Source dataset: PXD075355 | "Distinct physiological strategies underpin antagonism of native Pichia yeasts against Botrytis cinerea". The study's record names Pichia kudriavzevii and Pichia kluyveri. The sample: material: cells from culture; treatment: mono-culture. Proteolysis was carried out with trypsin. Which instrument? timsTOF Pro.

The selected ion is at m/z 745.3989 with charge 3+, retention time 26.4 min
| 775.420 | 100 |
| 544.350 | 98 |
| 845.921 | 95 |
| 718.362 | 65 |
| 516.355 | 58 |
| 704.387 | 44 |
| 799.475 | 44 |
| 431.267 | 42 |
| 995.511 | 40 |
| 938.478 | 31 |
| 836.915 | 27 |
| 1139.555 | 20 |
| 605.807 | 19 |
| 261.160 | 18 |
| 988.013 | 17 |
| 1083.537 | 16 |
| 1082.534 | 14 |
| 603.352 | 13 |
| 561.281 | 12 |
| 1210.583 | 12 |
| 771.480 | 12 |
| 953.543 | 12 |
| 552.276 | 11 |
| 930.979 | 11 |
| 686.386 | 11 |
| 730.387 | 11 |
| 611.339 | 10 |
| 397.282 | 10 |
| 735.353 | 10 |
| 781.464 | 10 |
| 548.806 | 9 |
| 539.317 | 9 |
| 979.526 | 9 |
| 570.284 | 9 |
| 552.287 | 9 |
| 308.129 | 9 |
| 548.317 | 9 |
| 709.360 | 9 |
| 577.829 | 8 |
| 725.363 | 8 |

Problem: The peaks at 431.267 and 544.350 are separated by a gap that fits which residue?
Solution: That is a gap of 113.083, so it matches leucine or isoleucine (L/I) (residue mass 113.084).

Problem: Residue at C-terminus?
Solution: K = lysine.

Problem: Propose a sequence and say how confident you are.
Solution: LFLGLPSAPGAAGSGYATVDEIK
Assignment confidence: 0.99

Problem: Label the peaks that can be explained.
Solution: [(704.39, "y6"), (775.42, "y7"), (938.48, "y8"), (995.51, "y9"), (1082.53, "y10"), (1139.56, "y11"), (570.28, "y11^2"), (1210.58, "y12"), (605.81, "y12^2"), (718.36, "y15^2"), (845.92, "y18^2"), (930.98, "y20^2"), (261.16, "b2"), (431.27, "b4"), (544.35, "b5"), (799.48, "b8"), (953.54, "b10"), (561.28, "y11-H2O^2"), (709.36, "y15-H2O^2"), (836.92, "y18-H2O^2"), (781.46, "b8-H2O"), (516.36, "a5"), (771.48, "a8"), (1083.54, "y10 M+1")]

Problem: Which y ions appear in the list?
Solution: y6, y7, y8, y9, y10, y11, y12, y15, y18 and y20.

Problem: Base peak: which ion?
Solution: The signal at m/z 775.420 corresponds to y7, namely the last 7 residues (ATVDEIK), charge 1+.

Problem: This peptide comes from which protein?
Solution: chitinase (JL09_g2767, A0A099P1F8, Pichia kudriavzevii), residues 244 to 266; number of other genes with the same peptide: 3.